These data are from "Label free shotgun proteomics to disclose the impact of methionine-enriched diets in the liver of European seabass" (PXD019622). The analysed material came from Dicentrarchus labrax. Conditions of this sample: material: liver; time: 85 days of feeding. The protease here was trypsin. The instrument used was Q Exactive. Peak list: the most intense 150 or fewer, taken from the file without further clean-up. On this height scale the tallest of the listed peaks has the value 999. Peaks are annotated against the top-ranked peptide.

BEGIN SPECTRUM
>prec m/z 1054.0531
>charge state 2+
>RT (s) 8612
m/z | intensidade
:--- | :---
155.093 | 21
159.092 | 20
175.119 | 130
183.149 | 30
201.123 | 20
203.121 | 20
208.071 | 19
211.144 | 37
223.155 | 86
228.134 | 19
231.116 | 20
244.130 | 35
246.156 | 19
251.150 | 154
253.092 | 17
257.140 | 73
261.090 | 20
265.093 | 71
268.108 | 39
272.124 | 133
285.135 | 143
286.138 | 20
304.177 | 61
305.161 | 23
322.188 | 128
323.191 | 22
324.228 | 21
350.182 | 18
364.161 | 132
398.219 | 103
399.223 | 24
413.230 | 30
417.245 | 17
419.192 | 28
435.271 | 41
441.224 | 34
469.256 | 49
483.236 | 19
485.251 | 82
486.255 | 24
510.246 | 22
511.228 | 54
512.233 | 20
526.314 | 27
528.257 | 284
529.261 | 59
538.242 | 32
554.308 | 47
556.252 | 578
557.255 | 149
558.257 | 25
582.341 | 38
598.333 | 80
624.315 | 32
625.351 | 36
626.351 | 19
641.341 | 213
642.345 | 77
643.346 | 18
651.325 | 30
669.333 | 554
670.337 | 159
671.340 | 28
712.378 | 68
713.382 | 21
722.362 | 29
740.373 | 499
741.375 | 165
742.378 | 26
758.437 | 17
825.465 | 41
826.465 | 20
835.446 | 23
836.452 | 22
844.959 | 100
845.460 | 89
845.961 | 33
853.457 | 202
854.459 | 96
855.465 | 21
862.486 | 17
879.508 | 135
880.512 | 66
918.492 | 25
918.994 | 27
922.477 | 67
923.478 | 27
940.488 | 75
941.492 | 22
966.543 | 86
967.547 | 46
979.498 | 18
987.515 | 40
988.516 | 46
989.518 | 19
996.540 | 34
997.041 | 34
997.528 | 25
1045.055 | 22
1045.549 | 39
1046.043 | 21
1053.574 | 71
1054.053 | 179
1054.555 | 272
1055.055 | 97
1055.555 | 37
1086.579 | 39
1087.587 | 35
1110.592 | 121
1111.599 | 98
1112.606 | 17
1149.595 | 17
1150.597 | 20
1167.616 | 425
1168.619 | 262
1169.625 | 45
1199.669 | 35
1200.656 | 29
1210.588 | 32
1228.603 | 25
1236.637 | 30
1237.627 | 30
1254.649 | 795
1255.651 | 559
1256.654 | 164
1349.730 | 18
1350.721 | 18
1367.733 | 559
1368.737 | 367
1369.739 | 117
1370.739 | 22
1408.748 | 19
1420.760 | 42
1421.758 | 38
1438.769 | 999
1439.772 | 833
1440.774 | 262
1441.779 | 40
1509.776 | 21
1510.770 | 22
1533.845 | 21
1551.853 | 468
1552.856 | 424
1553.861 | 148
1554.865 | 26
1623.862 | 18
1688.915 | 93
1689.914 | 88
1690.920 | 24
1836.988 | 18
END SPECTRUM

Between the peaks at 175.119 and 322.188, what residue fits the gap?
gap=147.069; residue=phenylalanine (F); residue mass=147.068

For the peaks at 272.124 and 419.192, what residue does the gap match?
The interval measures 147.068 and matches phenylalanine (F), residue mass 147.068.

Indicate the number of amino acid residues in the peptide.
Its length is 20 residues.

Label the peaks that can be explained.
{"175.119": "y1", "183.149": "PL-CO internal", "201.123": "LS internal", "211.144": "PL internal", "223.155": "HL-CO internal", "244.130": "a3", "251.150": "HL internal", "257.140": "FH-CO internal", "272.124": "b3", "285.135": "FH internal", "286.138": "FH internal M+1", "304.177": "y2-H2O", "305.161": "y2-NH3", "322.188": "y2", "323.191": "y2 M+1", "398.219": "FHL internal", "399.223": "FHL internal M+1", "419.192": "b4", "435.271": "HLAL internal", "441.224": "GVFH internal", "469.256": "FHLA internal", "485.251": "y3", "486.255": "y3 M+1", "528.257": "a5", "529.261": "a5 M+1", "538.242": "b5-H2O", "556.252": "b5", "557.255": "b5 M+1", "558.257": "b5 M+2", "598.333": "y4", "641.341": "a6", "642.345": "a6 M+1", "643.346": "a6 M+2", "651.325": "b6-H2O", "669.333": "b6", "670.337": "b6 M+1", "671.340": "b6 M+2", "712.378": "a7", "713.382": "a7 M+1", "722.362": "b7-H2O", "740.373": "b7", "741.375": "b7 M+1", "742.378": "b7 M+2", "825.465": "a8", "826.465": "a8 M+1", "835.446": "b8-H2O", "836.452": "b8-H2O M+1", "844.959": "y16++", "845.460": "y16++ M+1", "845.961": "y16++ M+2", "853.457": "b8", "854.459": "b8 M+1", "855.465": "b8 M+2", "862.486": "y7-NH3", "879.508": "y7", "880.512": "y7 M+1", "918.492": "y17++", "918.994": "y17++ M+1", "922.477": "b9-H2O", "923.478": "b9-H2O M+1", "940.488": "b9", "941.492": "b9 M+1", "966.543": "y8", "967.547": "y8 M+1", "979.498": "b10-H2O", "996.540": "y19++", "997.041": "y19++ M+1", "1045.055": "precursor-H2O++", "1045.549": "precursor-H2O++ M+1", "1046.043": "precursor-H2O++ M+2", "1054.053": "precursor++", "1054.555": "precursor++ M+1", "1055.055": "precursor++ M+2", "1055.555": "precursor++ M+3", "1110.592": "y10", "1111.599": "y10 M+1", "1112.606": "y10 M+2", "1149.595": "y11-H2O", "1150.597": "y11-NH3", "1167.616": "y11", "1168.619": "y11 M+1", "1169.625": "y11 M+2", "1210.588": "b13-H2O", "1228.603": "b13", "1236.637": "y12-H2O", "1237.627": "y12-NH3", "1254.649": "y12", "1255.651": "y12 M+1", "1256.654": "y12 M+2", "1349.730": "y13-H2O", "1367.733": "y13", "1368.737": "y13 M+1", "1369.739": "y13 M+2", "1370.739": "y13 M+3", "1420.760": "y14-H2O", "1421.758": "y14-H2O M+1", "1438.769": "y14", "1439.772": "y14 M+1", "1440.774": "y14 M+2", "1441.779": "y14 M+3", "1509.776": "b16", "1510.770": "b16 M+1", "1533.845": "y15-H2O", "1551.853": "y15", "1552.856": "y15 M+1", "1553.861": "y15 M+2", "1554.865": "y15 M+3", "1688.915": "y16", "1689.914": "y16 M+1", "1690.920": "y16 M+2"}

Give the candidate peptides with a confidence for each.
{"DGVFHLALSGGSSPLALYFR": "99%"}

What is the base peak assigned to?
The signal at m/z 1438.769 corresponds to y14, namely the last 14 residues (ALSGGSSPLALYFR), charge 1+.

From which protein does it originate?
GDH/6PGL endoplasmic bifunctional protein (h6pd, A0A8P4G5N0), residues 582 to 601.

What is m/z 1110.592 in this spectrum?
m/z 1110.592 = y10; the last 10 residues (GSSPLALYFR), charge 1+.

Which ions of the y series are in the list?
y1, y2, y3, y4, y7, y8, y10, y11, y12, y13, y14, y15, y16, y17 and y19.